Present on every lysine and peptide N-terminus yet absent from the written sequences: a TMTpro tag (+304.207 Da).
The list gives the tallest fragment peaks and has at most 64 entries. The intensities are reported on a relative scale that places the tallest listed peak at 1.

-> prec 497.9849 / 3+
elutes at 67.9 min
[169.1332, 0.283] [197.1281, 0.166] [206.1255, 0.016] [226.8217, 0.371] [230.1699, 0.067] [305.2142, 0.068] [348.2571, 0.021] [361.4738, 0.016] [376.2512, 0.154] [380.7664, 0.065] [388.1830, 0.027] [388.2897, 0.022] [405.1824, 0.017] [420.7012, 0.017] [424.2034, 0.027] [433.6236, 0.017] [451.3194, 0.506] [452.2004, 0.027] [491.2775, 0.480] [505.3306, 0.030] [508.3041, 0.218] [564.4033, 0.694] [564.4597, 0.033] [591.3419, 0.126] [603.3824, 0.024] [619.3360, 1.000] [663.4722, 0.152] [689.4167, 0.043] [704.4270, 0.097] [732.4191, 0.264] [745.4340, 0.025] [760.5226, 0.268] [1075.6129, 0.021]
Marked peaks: b3 at 619.3360, y2 at 564.4033, y1 at 451.3194, b2 at 491.2775, PV-28 internal at 169.1332, y4 at 760.5226, b4 at 732.4191, PV internal at 197.1281, b1 at 376.2512, y3 at 663.4722, a3 at 591.3419, a4 at 704.4270, intact tag at 305.2142, y4(2+) at 380.7664, a1 at 348.2571
Proposed peptide: ADQIPVLK
Confidence: 0.99
Molecular formula: C56[13C]14H120N12[15N]4O18; Theoretical neutral mass: 1490.9318 Da; Mass error: +0.7 ppm; Intensity explained: 81%; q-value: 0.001; Measured neutral mass: 1490.933 Da

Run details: Digestion was done with trypsin. The instrument in this experiment was Orbitrap Fusion Lumos.